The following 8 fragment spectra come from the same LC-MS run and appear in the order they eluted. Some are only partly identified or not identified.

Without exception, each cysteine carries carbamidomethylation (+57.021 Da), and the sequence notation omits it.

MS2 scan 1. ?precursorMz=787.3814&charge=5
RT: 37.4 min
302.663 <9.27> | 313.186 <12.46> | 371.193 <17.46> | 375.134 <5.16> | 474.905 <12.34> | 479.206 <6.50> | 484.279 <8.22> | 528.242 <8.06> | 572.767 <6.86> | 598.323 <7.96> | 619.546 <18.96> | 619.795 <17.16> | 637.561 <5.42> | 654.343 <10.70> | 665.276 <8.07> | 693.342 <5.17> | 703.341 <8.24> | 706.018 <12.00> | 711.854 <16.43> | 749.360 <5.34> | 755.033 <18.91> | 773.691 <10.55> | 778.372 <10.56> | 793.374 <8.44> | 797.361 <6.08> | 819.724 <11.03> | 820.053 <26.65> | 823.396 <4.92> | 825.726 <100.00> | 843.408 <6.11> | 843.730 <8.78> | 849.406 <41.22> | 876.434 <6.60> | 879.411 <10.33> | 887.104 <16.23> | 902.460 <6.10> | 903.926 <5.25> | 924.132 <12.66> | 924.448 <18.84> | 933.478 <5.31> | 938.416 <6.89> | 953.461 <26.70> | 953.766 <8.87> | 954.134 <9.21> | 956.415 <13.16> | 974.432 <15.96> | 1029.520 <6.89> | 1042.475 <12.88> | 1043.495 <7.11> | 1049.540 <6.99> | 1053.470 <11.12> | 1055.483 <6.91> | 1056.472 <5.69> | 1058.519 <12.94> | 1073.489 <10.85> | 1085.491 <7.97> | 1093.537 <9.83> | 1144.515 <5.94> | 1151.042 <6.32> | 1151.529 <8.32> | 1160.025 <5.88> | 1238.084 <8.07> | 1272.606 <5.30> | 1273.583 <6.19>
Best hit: LEQLNCDTVAQLAPDCTHLTLDDRLNCAFTNRR isolated at M+2 (very strong)
Precursor neutral mass: 3931.871 Da (M+2 peak)
Order taken from the database: L1-Q3, D7-T8, C16-L19, T20-D22, R24-N26, A28-R33
Assignments:
302.663 <9.27> none | 313.186 <12.46> internal AQL | 371.193 <17.46> b3 | 375.134 <5.16> none | 474.905 <12.34> y11³⁺ | 479.206 <6.50> none | 484.279 <8.22> b4 | 528.242 <8.06> none | 572.767 <6.86> none | 598.323 <7.96> b5 | 619.546 <18.96> none | 619.795 <17.16> none | 637.561 <5.42> none | 654.343 <10.70> y10²⁺ | 665.276 <8.07> none | 693.342 <5.17> none | 703.341 <8.24> y11-NH3²⁺ | 706.018 <12.00> none | 711.854 <16.43> y11²⁺ | 749.360 <5.34> none | 755.033 <18.91> y18³⁺ | 773.691 <10.55> none | 778.372 <10.56> none | 793.374 <8.44> y19³⁺ | 797.361 <6.08> none | 819.724 <11.03> none | 820.053 <26.65> none | 823.396 <4.92> none | 825.726 <100.00> y20³⁺ | 843.408 <6.11> none | 843.730 <8.78> none | 849.406 <41.22> y21³⁺ | 876.434 <6.60> y14²⁺ | 879.411 <10.33> none | 887.104 <16.23> y22³⁺ | 902.460 <6.10> none | 903.926 <5.25> none | 924.132 <12.66> none | 924.448 <18.84> y7 | 933.478 <5.31> none | 938.416 <6.89> none | 953.461 <26.70> y24³⁺ | 953.766 <8.87> none | 954.134 <9.21> none | 956.415 <13.16> b8-H2O | 974.432 <15.96> b8 | 1029.520 <6.89> none | 1042.475 <12.88> none | 1043.495 <7.11> none | 1049.540 <6.99> none | 1053.470 <11.12> none | 1055.483 <6.91> b9-H2O | 1056.472 <5.69> b27³⁺ | 1058.519 <12.94> y27³⁺ | 1073.489 <10.85> b9 | 1085.491 <7.97> none | 1093.537 <9.83> none | 1144.515 <5.94> b10 | 1151.042 <6.32> none | 1151.529 <8.32> none | 1160.025 <5.88> none | 1238.084 <8.07> y20²⁺ | 1272.606 <5.30> b11 | 1273.583 <6.19> y21²⁺

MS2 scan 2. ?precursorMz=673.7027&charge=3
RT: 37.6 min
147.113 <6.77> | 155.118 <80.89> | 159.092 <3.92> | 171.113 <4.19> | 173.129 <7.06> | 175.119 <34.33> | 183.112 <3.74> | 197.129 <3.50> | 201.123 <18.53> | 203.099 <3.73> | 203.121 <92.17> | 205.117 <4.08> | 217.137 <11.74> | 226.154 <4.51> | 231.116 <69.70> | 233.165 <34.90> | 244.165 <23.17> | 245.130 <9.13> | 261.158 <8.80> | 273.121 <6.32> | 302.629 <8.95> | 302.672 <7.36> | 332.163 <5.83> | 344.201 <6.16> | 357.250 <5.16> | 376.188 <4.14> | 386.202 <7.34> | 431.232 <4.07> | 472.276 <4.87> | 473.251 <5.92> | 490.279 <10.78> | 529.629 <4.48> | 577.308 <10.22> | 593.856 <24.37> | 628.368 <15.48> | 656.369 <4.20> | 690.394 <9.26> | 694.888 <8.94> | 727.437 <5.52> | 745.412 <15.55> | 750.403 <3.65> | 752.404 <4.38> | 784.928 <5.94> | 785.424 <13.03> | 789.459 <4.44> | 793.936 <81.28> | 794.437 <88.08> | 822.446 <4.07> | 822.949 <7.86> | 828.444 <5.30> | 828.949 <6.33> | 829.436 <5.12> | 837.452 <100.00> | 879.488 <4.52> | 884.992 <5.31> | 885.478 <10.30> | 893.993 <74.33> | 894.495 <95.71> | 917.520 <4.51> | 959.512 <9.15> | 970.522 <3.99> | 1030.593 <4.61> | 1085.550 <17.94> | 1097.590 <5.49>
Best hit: VMISPTSDRLQVLSPFAR isolated at M+2 (very strong)
Precursor neutral mass: 2018.086 Da (M+2 peak)
Order taken from the database: S7-D8, R9-L10, P15-A17
Assignments:
147.113 <6.77> none | 155.118 <80.89> none | 159.092 <3.92> none | 171.113 <4.19> none | 173.129 <7.06> internal IS-CO | 175.119 <34.33> y1 | 183.112 <3.74> internal IS-H2O | 197.129 <3.50> none | 201.123 <18.53> internal IS | 203.099 <3.73> none | 203.121 <92.17> a2 | 205.117 <4.08> none | 217.137 <11.74> internal MI-CO | 226.154 <4.51> none | 231.116 <69.70> b2 | 233.165 <34.90> none | 244.165 <23.17> none | 245.130 <9.13> internal MI | 261.158 <8.80> none | 273.121 <6.32> none | 302.629 <8.95> none | 302.672 <7.36> none | 332.163 <5.83> internal MIS | 344.201 <6.16> b3 | 357.250 <5.16> none | 376.188 <4.14> none | 386.202 <7.34> none | 431.232 <4.07> b4 | 472.276 <4.87> none | 473.251 <5.92> y4-NH3 | 490.279 <10.78> y4 | 529.629 <4.48> none | 577.308 <10.22> y5 | 593.856 <24.37> y10²⁺ | 628.368 <15.48> none | 656.369 <4.20> none | 690.394 <9.26> y6 | 694.888 <8.94> y12²⁺ | 727.437 <5.52> none | 745.412 <15.55> y13²⁺ | 750.403 <3.65> none | 752.404 <4.38> none | 784.928 <5.94> y14-H2O²⁺ | 785.424 <13.03> y14-NH3²⁺ | 789.459 <4.44> y7 | 793.936 <81.28> y14²⁺ | 794.437 <88.08> y14²⁺ 13C | 822.446 <4.07> none | 822.949 <7.86> none | 828.444 <5.30> y15-H2O²⁺ | 828.949 <6.33> y15-H2O²⁺ 13C | 829.436 <5.12> none | 837.452 <100.00> y15²⁺ | 879.488 <4.52> none | 884.992 <5.31> y16-H2O²⁺ | 885.478 <10.30> y16-NH3²⁺ | 893.993 <74.33> y16²⁺ | 894.495 <95.71> y16²⁺ 13C | 917.520 <4.51> y8 | 959.512 <9.15> y17²⁺ | 970.522 <3.99> none | 1030.593 <4.61> none | 1085.550 <17.94> none | 1097.590 <5.49> none

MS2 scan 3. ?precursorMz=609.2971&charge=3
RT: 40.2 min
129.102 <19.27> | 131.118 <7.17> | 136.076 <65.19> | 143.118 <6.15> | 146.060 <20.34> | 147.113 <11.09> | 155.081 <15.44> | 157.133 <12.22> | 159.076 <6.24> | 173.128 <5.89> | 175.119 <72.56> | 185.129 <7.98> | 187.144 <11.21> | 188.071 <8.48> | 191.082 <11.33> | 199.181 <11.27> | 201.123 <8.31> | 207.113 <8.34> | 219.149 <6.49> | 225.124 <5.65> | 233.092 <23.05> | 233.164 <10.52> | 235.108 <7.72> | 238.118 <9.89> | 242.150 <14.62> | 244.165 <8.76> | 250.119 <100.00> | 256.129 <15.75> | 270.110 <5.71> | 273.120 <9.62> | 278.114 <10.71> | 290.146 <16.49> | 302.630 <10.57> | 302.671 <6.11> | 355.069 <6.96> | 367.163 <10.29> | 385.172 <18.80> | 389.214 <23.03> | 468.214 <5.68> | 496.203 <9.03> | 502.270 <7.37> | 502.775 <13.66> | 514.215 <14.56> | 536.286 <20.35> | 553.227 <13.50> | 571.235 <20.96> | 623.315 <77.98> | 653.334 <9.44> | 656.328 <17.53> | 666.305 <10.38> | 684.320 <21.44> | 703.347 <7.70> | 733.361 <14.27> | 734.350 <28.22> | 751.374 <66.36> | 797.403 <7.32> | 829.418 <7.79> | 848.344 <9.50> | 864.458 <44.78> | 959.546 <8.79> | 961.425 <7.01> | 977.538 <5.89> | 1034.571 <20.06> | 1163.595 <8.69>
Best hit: NYPGTEEGIIQSFVDR isolated at M+1 (very strong)
Precursor neutral mass: 1824.869 Da (M+1 peak)
Order taken from the database: N1-Y2, P3-E6
Assignments:
129.102 <19.27> none | 131.118 <7.17> none | 136.076 <65.19> Y immonium | 143.118 <6.15> none | 146.060 <20.34> none | 147.113 <11.09> none | 155.081 <15.44> internal PG | 157.133 <12.22> none | 159.076 <6.24> internal GT | 173.128 <5.89> none | 175.119 <72.56> y1 | 185.129 <7.98> none | 187.144 <11.21> none | 188.071 <8.48> none | 191.082 <11.33> none | 199.181 <11.27> none | 201.123 <8.31> none | 207.113 <8.34> internal SF-CO | 219.149 <6.49> none | 225.124 <5.65> none | 233.092 <23.05> none | 233.164 <10.52> none | 235.108 <7.72> internal SF | 238.118 <9.89> internal PGT-H2O | 242.150 <14.62> internal IQ | 244.165 <8.76> none | 250.119 <100.00> a2 | 256.129 <15.75> internal PGT | 270.110 <5.71> none | 273.120 <9.62> y2-NH3 | 278.114 <10.71> b2 | 290.146 <16.49> y2 | 302.630 <10.57> none | 302.671 <6.11> none | 355.069 <6.96> none | 367.163 <10.29> none | 385.172 <18.80> internal PGTE | 389.214 <23.03> y3 | 468.214 <5.68> none | 496.203 <9.03> none | 502.270 <7.37> none | 502.775 <13.66> none | 514.215 <14.56> internal PGTEE | 536.286 <20.35> y4 | 553.227 <13.50> none | 571.235 <20.96> internal PGTEEG | 623.315 <77.98> y5 | 653.334 <9.44> none | 656.328 <17.53> none | 666.305 <10.38> none | 684.320 <21.44> none | 703.347 <7.70> none | 733.361 <14.27> y6-H2O | 734.350 <28.22> y6-NH3 | 751.374 <66.36> y6 | 797.403 <7.32> none | 829.418 <7.79> none | 848.344 <9.50> b8 | 864.458 <44.78> y7 | 959.546 <8.79> none | 961.425 <7.01> b9 | 977.538 <5.89> y8 | 1034.571 <20.06> y9 | 1163.595 <8.69> y10

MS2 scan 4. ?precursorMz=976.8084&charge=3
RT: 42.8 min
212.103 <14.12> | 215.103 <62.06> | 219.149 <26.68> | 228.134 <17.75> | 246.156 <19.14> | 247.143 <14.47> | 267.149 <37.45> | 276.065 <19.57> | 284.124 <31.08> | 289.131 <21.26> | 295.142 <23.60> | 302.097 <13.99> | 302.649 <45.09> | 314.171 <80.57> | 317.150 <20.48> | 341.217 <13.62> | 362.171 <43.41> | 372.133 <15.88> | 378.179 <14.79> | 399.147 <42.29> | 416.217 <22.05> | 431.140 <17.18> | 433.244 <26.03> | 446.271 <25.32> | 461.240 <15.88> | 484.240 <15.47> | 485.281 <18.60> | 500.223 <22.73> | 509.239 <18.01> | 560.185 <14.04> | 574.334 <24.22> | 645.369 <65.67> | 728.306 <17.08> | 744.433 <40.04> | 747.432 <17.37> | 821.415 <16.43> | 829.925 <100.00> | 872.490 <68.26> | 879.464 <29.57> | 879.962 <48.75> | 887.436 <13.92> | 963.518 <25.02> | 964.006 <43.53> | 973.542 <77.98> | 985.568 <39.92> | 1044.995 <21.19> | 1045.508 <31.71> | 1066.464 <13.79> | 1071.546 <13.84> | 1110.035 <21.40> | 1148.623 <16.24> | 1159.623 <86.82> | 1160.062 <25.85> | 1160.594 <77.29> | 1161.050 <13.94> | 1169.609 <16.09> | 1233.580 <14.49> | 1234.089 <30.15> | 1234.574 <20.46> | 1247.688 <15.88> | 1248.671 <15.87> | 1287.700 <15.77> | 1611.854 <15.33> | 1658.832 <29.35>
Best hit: VDVFFTESVEDPNCKWTQVAQSIAR isolated at M+2 (very strong)
Precursor neutral mass: 2927.403 Da (M+2 peak)
Order taken from the database: V1-D2, T6-E7, S8-E10, P12-C14, S22-I23, A24-R25
Assignments:
212.103 <14.12> internal PN | 215.103 <62.06> b2 | 219.149 <26.68> internal VF-CO | 228.134 <17.75> internal QV | 246.156 <19.14> y2 | 247.143 <14.47> internal VF | 267.149 <37.45> internal FF-CO | 276.065 <19.57> none | 284.124 <31.08> none | 289.131 <21.26> internal CK | 295.142 <23.60> internal FF | 302.097 <13.99> none | 302.649 <45.09> none | 314.171 <80.57> b3 | 317.150 <20.48> none | 341.217 <13.62> none | 362.171 <43.41> internal DVF | 372.133 <15.88> internal PNC | 378.179 <14.79> none | 399.147 <42.29> none | 416.217 <22.05> none | 431.140 <17.18> none | 433.244 <26.03> a4 | 446.271 <25.32> y4 | 461.240 <15.88> b4 | 484.240 <15.47> none | 485.281 <18.60> none | 500.223 <22.73> none | 509.239 <18.01> internal DVFF | 560.185 <14.04> none | 574.334 <24.22> y5 | 645.369 <65.67> y6 | 728.306 <17.08> none | 744.433 <40.04> y7 | 747.432 <17.37> none | 821.415 <16.43> y14-NH3²⁺ | 829.925 <100.00> y14²⁺ | 872.490 <68.26> y8 | 879.464 <29.57> none | 879.962 <48.75> none | 887.436 <13.92> y15²⁺ | 963.518 <25.02> none | 964.006 <43.53> none | 973.542 <77.98> y9 | 985.568 <39.92> none | 1044.995 <21.19> y18²⁺ | 1045.508 <31.71> none | 1066.464 <13.79> none | 1071.546 <13.84> none | 1110.035 <21.40> none | 1148.623 <16.24> none | 1159.623 <86.82> y10 | 1160.062 <25.85> y20²⁺ | 1160.594 <77.29> none | 1161.050 <13.94> none | 1169.609 <16.09> none | 1233.580 <14.49> y21²⁺ | 1234.089 <30.15> y21²⁺ 13C | 1234.574 <20.46> none | 1247.688 <15.88> none | 1248.671 <15.87> none | 1287.700 <15.77> y11 | 1611.854 <15.33> none | 1658.832 <29.35> y14

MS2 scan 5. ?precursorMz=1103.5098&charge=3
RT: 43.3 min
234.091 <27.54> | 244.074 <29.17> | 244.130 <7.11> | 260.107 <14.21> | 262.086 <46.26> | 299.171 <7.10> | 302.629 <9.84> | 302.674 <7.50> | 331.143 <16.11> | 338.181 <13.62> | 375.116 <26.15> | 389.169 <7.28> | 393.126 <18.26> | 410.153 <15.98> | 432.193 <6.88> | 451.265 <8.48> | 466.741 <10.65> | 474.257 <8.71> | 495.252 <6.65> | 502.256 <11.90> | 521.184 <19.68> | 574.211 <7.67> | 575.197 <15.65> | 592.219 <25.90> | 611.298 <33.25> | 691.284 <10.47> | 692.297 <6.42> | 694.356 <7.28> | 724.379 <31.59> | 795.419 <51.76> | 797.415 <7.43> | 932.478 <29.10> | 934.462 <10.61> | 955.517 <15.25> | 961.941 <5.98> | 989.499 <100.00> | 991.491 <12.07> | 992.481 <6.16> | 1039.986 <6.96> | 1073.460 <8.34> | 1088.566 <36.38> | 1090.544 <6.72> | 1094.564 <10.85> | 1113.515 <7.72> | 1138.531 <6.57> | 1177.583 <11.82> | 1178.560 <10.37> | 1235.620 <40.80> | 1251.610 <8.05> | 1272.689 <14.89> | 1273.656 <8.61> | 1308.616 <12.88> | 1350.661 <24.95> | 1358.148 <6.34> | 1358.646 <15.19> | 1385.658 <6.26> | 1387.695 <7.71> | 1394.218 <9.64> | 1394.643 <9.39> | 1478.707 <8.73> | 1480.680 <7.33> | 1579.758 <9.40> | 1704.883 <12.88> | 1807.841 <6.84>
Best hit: CTMQAVFDKFGVDNNTQDFVGHAICLYR isolated at M+2 (very strong)
Precursor neutral mass: 3307.508 Da (M+2 peak)
Order taken from the database: C1-T2, F7-D8, G11-V12, Y27-R28
Assignments:
234.091 <27.54> a2 | 244.074 <29.17> b2-H2O | 244.130 <7.11> internal DK | 260.107 <14.21> internal MQ | 262.086 <46.26> b2 | 299.171 <7.10> internal QAV | 302.629 <9.84> none | 302.674 <7.50> none | 331.143 <16.11> internal MQA | 338.181 <13.62> y2 | 375.116 <26.15> b3-H2O | 389.169 <7.28> none | 393.126 <18.26> b3 | 410.153 <15.98> none | 432.193 <6.88> internal TMQA | 451.265 <8.48> y3 | 466.741 <10.65> y7²⁺ | 474.257 <8.71> none | 495.252 <6.65> y8²⁺ | 502.256 <11.90> none | 521.184 <19.68> b4 | 574.211 <7.67> b5-H2O | 575.197 <15.65> b5-NH3 | 592.219 <25.90> b5 | 611.298 <33.25> y4 | 691.284 <10.47> b6 | 692.297 <6.42> none | 694.356 <7.28> none | 724.379 <31.59> y5 | 795.419 <51.76> y6 | 797.415 <7.43> none | 932.478 <29.10> y7 | 934.462 <10.61> none | 955.517 <15.25> none | 961.941 <5.98> y16²⁺ | 989.499 <100.00> y8 | 991.491 <12.07> none | 992.481 <6.16> none | 1039.986 <6.96> y18²⁺ | 1073.460 <8.34> none | 1088.566 <36.38> y9 | 1090.544 <6.72> none | 1094.564 <10.85> none | 1113.515 <7.72> y19²⁺ | 1138.531 <6.57> none | 1177.583 <11.82> y20²⁺ | 1178.560 <10.37> none | 1235.620 <40.80> y10 | 1251.610 <8.05> none | 1272.689 <14.89> none | 1273.656 <8.61> none | 1308.616 <12.88> y22²⁺ | 1350.661 <24.95> y11 | 1358.148 <6.34> y23²⁺ | 1358.646 <15.19> y23²⁺ 13C | 1385.658 <6.26> none | 1387.695 <7.71> none | 1394.218 <9.64> none | 1394.643 <9.39> none | 1478.707 <8.73> y12 | 1480.680 <7.33> none | 1579.758 <9.40> y13 | 1704.883 <12.88> none | 1807.841 <6.84> y15

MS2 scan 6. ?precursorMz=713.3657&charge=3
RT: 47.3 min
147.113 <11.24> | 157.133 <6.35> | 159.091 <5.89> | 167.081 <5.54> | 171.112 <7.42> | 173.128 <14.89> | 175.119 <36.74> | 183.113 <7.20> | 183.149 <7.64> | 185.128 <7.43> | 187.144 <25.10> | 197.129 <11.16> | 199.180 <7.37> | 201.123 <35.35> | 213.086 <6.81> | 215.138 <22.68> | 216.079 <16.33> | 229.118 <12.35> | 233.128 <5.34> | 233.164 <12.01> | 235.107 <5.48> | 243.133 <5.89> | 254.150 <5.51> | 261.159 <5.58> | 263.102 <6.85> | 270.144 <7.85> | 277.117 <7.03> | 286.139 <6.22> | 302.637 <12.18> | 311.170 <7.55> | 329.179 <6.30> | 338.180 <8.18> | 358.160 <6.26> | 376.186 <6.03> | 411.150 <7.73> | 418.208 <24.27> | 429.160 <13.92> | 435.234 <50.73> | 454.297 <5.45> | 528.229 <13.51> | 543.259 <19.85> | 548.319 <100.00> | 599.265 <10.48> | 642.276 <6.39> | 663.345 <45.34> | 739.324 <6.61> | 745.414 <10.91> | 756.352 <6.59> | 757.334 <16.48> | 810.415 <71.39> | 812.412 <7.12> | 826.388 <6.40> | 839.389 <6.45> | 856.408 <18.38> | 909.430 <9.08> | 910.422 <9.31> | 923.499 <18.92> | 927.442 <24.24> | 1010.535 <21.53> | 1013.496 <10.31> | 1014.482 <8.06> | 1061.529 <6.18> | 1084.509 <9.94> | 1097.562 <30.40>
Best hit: ITNPDSEVALSSLFDLPYR isolated at M+1 (very strong)
Precursor neutral mass: 2137.075 Da (M+1 peak)
Order taken from the database: I1-T2, P4-E7
Assignments:
147.113 <11.24> none | 157.133 <6.35> internal AL-CO | 159.091 <5.89> none | 167.081 <5.54> none | 171.112 <7.42> internal VA | 173.128 <14.89> internal LS-CO | 175.119 <36.74> y1 | 183.113 <7.20> internal LS-H2O | 183.149 <7.64> none | 185.128 <7.43> internal AL | 187.144 <25.10> a2 | 197.129 <11.16> b2-H2O | 199.180 <7.37> none | 201.123 <35.35> internal LS | 213.086 <6.81> internal PD | 215.138 <22.68> b2 | 216.079 <16.33> none | 229.118 <12.35> internal EV | 233.128 <5.34> none | 233.164 <12.01> internal LF-CO | 235.107 <5.48> internal FD-CO | 243.133 <5.89> none | 254.150 <5.51> none | 261.159 <5.58> internal LF | 263.102 <6.85> internal FD | 270.144 <7.85> none | 277.117 <7.03> none | 286.139 <6.22> none | 302.637 <12.18> none | 311.170 <7.55> b3-H2O | 329.179 <6.30> b3 | 338.180 <8.18> y2 | 358.160 <6.26> none | 376.186 <6.03> internal LFD | 411.150 <7.73> none | 418.208 <24.27> y3-NH3 | 429.160 <13.92> internal PDSE | 435.234 <50.73> y3 | 454.297 <5.45> none | 528.229 <13.51> internal PDSEV | 543.259 <19.85> none | 548.319 <100.00> y4 | 599.265 <10.48> internal PDSEVA | 642.276 <6.39> none | 663.345 <45.34> y5 | 739.324 <6.61> b7-H2O | 745.414 <10.91> none | 756.352 <6.59> none | 757.334 <16.48> b7 | 810.415 <71.39> y6 | 812.412 <7.12> none | 826.388 <6.40> none | 839.389 <6.45> none | 856.408 <18.38> b8 | 909.430 <9.08> b9-H2O | 910.422 <9.31> b9-NH3 | 923.499 <18.92> y7 | 927.442 <24.24> b9 | 1010.535 <21.53> y8 | 1013.496 <10.31> none | 1014.482 <8.06> none | 1061.529 <6.18> none | 1084.509 <9.94> none | 1097.562 <30.40> y9

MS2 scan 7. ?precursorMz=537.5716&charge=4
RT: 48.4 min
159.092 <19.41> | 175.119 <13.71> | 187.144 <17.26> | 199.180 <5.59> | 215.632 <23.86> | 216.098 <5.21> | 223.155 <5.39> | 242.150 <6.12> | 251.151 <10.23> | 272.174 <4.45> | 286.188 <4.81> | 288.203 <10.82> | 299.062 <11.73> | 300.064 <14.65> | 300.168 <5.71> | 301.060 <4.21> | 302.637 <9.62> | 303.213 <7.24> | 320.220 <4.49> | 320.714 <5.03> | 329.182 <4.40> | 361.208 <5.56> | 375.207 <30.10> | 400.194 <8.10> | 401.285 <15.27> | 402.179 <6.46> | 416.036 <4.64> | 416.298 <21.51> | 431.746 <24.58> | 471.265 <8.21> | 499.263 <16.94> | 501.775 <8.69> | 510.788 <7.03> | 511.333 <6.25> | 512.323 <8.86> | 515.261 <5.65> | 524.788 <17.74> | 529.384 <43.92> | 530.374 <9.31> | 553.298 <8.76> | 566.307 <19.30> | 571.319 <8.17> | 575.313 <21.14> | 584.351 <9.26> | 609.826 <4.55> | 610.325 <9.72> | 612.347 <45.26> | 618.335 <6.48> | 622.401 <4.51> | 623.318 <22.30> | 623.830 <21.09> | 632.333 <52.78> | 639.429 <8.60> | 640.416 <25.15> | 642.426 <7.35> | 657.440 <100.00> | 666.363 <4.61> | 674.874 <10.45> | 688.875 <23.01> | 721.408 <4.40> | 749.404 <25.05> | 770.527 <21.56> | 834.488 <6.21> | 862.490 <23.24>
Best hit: RENVLHLWTNLLQLLRK isolated at M+1 (very strong)
Precursor neutral mass: 2146.257 Da (M+1 peak)
Order taken from the database: R1-N3, R16-K17
Assignments:
159.092 <19.41> W immonium | 175.119 <13.71> none | 187.144 <17.26> none | 199.180 <5.59> none | 215.632 <23.86> none | 216.098 <5.21> internal TN | 223.155 <5.39> internal LH-CO | 242.150 <6.12> internal LQ | 251.151 <10.23> internal LH | 272.174 <4.45> none | 286.188 <4.81> y2-NH3 | 288.203 <10.82> none | 299.062 <11.73> none | 300.064 <14.65> none | 300.168 <5.71> none | 301.060 <4.21> none | 302.637 <9.62> none | 303.213 <7.24> y2 | 320.220 <4.49> none | 320.714 <5.03> y5-NH3²⁺ | 329.182 <4.40> internal TNL | 361.208 <5.56> none | 375.207 <30.10> b6²⁺ | 400.194 <8.10> b3 | 401.285 <15.27> none | 402.179 <6.46> internal WTN | 416.036 <4.64> none | 416.298 <21.51> y3 | 431.746 <24.58> b7²⁺ | 471.265 <8.21> a4 | 499.263 <16.94> b4 | 501.775 <8.69> none | 510.788 <7.03> none | 511.333 <6.25> internal QLLR | 512.323 <8.86> none | 515.261 <5.65> internal LWTN | 524.788 <17.74> b8²⁺ | 529.384 <43.92> y4 | 530.374 <9.31> none | 553.298 <8.76> none | 566.307 <19.30> b9-H2O²⁺ | 571.319 <8.17> none | 575.313 <21.14> b9²⁺ | 584.351 <9.26> a5 | 609.826 <4.55> none | 610.325 <9.72> none | 612.347 <45.26> b5 | 618.335 <6.48> none | 622.401 <4.51> none | 623.318 <22.30> none | 623.830 <21.09> none | 632.333 <52.78> b10²⁺ | 639.429 <8.60> none | 640.416 <25.15> y5-NH3 | 642.426 <7.35> none | 657.440 <100.00> y5 | 666.363 <4.61> none | 674.874 <10.45> none | 688.875 <23.01> b11²⁺ | 721.408 <4.40> a6 | 749.404 <25.05> b6 | 770.527 <21.56> y6 | 834.488 <6.21> none | 862.490 <23.24> b7

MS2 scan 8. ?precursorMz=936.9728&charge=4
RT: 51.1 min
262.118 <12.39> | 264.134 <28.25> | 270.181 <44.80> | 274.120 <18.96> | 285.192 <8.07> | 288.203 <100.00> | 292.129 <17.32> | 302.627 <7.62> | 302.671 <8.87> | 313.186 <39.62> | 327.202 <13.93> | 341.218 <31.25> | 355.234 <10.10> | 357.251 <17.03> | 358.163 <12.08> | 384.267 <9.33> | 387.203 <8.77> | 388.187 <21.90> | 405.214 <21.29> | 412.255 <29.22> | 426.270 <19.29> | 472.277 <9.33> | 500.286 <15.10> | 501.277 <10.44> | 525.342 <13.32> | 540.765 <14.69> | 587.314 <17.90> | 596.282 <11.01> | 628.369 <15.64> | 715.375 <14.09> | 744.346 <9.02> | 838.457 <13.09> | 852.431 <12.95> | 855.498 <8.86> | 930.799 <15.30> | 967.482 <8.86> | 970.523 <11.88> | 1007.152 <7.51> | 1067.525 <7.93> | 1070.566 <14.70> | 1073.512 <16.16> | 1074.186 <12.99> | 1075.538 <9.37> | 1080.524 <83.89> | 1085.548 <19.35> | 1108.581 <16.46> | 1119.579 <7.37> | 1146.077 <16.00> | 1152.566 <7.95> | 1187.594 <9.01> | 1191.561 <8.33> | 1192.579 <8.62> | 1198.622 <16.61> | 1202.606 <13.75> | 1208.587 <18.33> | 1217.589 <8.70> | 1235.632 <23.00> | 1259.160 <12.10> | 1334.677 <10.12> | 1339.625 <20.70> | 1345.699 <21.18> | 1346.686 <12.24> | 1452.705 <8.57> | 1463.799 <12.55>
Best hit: AVVAALAQNDDSLTHAVIDAVN[Deamidated]TLMQPMHQSPDLR isolated at M+2 (weak); AVVAALAQN[Deamidated]DDSLTHAVIDAVNTLMQPMHQSPDLR isolated at M+2 (very weak); AVVAALAQNDDSLTHAVIDAVNTLMQPMHQSPDLR isolated at M+3 (very weak); AVVAALAQ[Deamidated]NDDSLTHAVIDAVNTLMQPMHQSPDLR isolated at M+2 (very weak)
The extra dalton could be deamidation or an isotope peak.
Precursor neutral mass: 3743.862 Da (M+2 peak)
Assignments under the best match:
262.118 <12.39> none | 264.134 <28.25> none | 270.181 <44.80> b3 | 274.120 <18.96> none | 285.192 <8.07> none | 288.203 <100.00> y2 | 292.129 <17.32> none | 302.627 <7.62> none | 302.671 <8.87> none | 313.186 <39.62> internal LAQ | 327.202 <13.93> internal AALA | 341.218 <31.25> b4 | 355.234 <10.10> internal VAAL | 357.251 <17.03> none | 358.163 <12.08> none | 384.267 <9.33> none | 387.203 <8.77> none | 388.187 <21.90> none | 405.214 <21.29> none | 412.255 <29.22> b5 | 426.270 <19.29> none | 472.277 <9.33> none | 500.286 <15.10> y4 | 501.277 <10.44> none | 525.342 <13.32> b6 | 540.765 <14.69> y9²⁺ | 587.314 <17.90> y5 | 596.282 <11.01> y10-NH3²⁺ | 628.369 <15.64> none | 715.375 <14.09> y6 | 744.346 <9.02> none | 838.457 <13.09> none | 852.431 <12.95> y7 | 855.498 <8.86> none | 930.799 <15.30> y25³⁺ | 967.482 <8.86> none | 970.523 <11.88> none | 1007.152 <7.51> y27³⁺ | 1067.525 <7.93> none | 1070.566 <14.70> none | 1073.512 <16.16> y29³⁺ | 1074.186 <12.99> none | 1075.538 <9.37> none | 1080.524 <83.89> y9 | 1085.548 <19.35> none | 1108.581 <16.46> none | 1119.579 <7.37> none | 1146.077 <16.00> b23²⁺ | 1152.566 <7.95> b33³⁺ | 1187.594 <9.01> y21²⁺ | 1191.561 <8.33> y10-NH3 | 1192.579 <8.62> none | 1198.622 <16.61> none | 1202.606 <13.75> b24²⁺ | 1208.587 <18.33> y10 | 1217.589 <8.70> none | 1235.632 <23.00> none | 1259.160 <12.10> none | 1334.677 <10.12> none | 1339.625 <20.70> y11 | 1345.699 <21.18> none | 1346.686 <12.24> none | 1452.705 <8.57> y12 | 1463.799 <12.55> none

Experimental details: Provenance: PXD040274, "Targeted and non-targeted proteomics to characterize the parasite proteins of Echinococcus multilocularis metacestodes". Organism: Echinococcus multilocularis. Sample conditions: material: metacestode vesicle tissue; method: nanoLC C18, Q Exactive, data-dependent label-free. The digestion used trypsin. Fragmented by HCD.